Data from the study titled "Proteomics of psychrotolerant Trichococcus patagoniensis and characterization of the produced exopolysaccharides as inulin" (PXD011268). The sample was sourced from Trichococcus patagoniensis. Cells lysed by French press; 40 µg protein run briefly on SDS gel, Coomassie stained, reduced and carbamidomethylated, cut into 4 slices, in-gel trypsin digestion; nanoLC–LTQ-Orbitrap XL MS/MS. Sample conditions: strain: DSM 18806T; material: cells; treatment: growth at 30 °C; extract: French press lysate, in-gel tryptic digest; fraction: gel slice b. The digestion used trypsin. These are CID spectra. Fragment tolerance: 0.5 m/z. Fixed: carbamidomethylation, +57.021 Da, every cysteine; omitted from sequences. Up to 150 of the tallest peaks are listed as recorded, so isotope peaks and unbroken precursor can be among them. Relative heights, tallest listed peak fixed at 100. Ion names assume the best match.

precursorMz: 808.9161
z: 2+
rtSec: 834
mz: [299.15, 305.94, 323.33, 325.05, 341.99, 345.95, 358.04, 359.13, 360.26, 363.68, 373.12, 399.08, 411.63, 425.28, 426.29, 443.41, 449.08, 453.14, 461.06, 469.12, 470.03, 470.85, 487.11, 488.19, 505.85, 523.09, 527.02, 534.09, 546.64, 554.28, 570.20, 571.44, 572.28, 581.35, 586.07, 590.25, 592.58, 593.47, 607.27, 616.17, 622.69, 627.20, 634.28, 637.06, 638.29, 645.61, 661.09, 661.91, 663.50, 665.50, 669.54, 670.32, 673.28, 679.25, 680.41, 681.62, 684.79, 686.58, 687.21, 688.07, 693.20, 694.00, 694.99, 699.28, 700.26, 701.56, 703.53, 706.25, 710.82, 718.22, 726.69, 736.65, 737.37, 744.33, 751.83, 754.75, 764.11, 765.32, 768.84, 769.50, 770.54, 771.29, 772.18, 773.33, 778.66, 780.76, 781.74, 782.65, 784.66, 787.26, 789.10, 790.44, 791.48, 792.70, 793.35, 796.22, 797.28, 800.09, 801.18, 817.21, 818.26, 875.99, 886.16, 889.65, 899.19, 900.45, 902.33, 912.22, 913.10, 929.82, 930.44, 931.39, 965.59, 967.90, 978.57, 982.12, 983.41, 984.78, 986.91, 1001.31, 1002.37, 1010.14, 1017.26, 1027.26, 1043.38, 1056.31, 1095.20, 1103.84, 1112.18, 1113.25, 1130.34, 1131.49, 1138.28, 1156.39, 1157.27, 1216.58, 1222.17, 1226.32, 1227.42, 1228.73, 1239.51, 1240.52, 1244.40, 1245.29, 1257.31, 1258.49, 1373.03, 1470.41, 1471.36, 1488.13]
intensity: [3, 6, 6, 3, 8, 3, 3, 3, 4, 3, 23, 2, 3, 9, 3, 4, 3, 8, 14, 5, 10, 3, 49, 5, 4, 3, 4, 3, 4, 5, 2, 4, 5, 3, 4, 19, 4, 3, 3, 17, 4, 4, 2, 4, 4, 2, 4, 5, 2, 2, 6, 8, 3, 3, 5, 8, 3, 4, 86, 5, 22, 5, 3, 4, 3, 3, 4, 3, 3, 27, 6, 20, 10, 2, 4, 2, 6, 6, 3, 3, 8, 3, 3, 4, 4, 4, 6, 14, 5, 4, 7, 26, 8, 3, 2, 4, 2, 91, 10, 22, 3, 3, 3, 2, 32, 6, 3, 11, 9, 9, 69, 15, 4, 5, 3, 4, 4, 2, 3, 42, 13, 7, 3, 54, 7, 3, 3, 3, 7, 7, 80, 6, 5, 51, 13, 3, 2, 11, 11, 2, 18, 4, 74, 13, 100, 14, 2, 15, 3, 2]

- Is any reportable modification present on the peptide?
  No.

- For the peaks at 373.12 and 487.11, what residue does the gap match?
  It works out to 113.99, which fits asparagine (N) (residue mass 114.04).

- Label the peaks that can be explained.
  b4-H2O = 341.99; y3 = 373.12; b5 = 461.06; y4-NH3 = 470.03; y4-NH3 13C = 470.85; y4 = 487.11; y4 13C = 488.19; b6 = 590.25; y5 = 616.17; y6 = 687.21; y6 13C = 688.07; y12^2 = 693.20; b7 = 718.22; y13^2 = 736.65; b8 = 817.21; b8 13C = 818.26; y8 = 899.19; b9-H2O = 912.22; b9 = 930.44; b9 13C = 931.39; b10-H2O = 983.41; b10 = 1001.31; b10 13C = 1002.37; y9 = 1027.26; b11 = 1130.34; b11 13C = 1131.49; y10 = 1156.39; y10 13C = 1157.27; b12-H2O = 1226.32; y11-H2O = 1239.51; y11-H2O 13C = 1240.52; b12 = 1244.40; b12 13C = 1245.29; y11 = 1257.31; y11 13C = 1258.49; b14 = 1470.41; b14 13C = 1471.36

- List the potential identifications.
  SGSKTEQVIAENPEK - almost certain

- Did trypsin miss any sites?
  1 altogether: after K4.

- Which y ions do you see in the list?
  y3, y4, y5, y6, y8, y9, y10, y11, y12 and y13.